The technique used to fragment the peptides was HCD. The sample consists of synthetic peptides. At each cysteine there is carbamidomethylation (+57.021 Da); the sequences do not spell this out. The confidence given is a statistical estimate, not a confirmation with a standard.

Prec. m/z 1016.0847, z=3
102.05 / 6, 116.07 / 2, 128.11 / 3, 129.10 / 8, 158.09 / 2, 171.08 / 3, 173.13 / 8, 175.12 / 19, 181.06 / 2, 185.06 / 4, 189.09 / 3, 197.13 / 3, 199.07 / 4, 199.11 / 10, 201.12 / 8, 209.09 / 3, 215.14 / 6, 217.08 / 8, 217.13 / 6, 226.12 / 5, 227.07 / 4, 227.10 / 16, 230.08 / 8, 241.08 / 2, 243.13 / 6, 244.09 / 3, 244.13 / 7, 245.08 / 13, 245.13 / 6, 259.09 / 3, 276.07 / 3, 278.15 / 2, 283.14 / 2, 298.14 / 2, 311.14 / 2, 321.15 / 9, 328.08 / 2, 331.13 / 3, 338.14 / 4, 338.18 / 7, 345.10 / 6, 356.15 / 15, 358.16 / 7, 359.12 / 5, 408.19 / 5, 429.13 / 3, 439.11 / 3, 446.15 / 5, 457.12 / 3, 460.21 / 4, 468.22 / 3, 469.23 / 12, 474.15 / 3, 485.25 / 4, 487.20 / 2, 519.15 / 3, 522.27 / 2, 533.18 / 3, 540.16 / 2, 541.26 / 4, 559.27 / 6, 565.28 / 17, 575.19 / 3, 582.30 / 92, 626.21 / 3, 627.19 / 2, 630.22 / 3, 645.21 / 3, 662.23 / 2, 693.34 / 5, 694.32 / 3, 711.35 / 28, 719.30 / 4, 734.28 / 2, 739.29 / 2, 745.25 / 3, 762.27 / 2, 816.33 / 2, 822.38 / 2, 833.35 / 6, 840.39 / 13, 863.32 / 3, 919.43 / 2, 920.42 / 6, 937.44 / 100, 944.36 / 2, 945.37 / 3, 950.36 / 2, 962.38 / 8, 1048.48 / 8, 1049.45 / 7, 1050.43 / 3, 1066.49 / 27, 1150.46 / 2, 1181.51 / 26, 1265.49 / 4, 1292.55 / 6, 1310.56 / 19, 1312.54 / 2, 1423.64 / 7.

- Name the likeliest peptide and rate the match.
  VTDKDCNESTDNDELEDEPEEPFYR
Match confidence: 99%
Could also be: none close

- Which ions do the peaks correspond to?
  102.05: imm(E) | 158.09: y1-NH3 | 171.08: internal ST-H2O | 173.13: a2 | 175.12: y1 | 189.09: internal ST | 199.07: internal TD-H2O | 199.11: internal EP-CO | 201.12: b2 | 209.09: internal EP-H2O | 215.14: internal EL-CO | 217.08: internal TD | 217.13: internal PF-CO | 227.07: internal DE-H2O | 227.10: internal EP | 230.08: internal DN | 241.08: internal EE-H2O | 243.13: internal EL | 244.09: internal NE | 244.13: internal DK | 245.08: internal DE | 245.13: internal PF | 259.09: internal EE | 276.07: internal DC | 283.14: y4-NH3^2 | 298.14: b3-H2O | 311.14: internal FY | 321.15: y2-NH3 | 331.13: internal NES | 338.14: internal EPE-H2O | 338.18: y2 | 345.10: internal DND | 356.15: internal EPE | 358.16: internal DEL | 359.12: internal NDE | 408.19: internal PFY | 446.15: internal TDND | 468.22: y3-NH3 | 469.23: y7^2 | 474.15: internal DNDE | 485.25: y3 | 487.20: internal DELE | 519.15: internal DCNE | 541.26: b5-H2O | 559.27: b5 | 565.28: y4-NH3 | 582.30: y4 | 693.34: y5-H2O | 694.32: y5-NH3 | 711.35: y5 | 719.30: b6 | 822.38: y6-H2O | 833.35: b7 | 840.39: y6 | 919.43: y7-H2O | 920.42: y7-NH3 | 937.44: y7 | 945.37: b8-NH3 | 962.38: b8 | 1048.48: y8-H2O | 1049.45: y8-NH3 | 1066.49: y8 | 1181.51: y9 | 1265.49: b11 | 1292.55: y10-H2O | 1310.56: y10 | 1423.64: y11

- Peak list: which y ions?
  y1, y2, y3, y4, y5, y6, y7, y8, y9, y10 and y11.

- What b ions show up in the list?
  b2, b5, b6, b7, b8 and b11.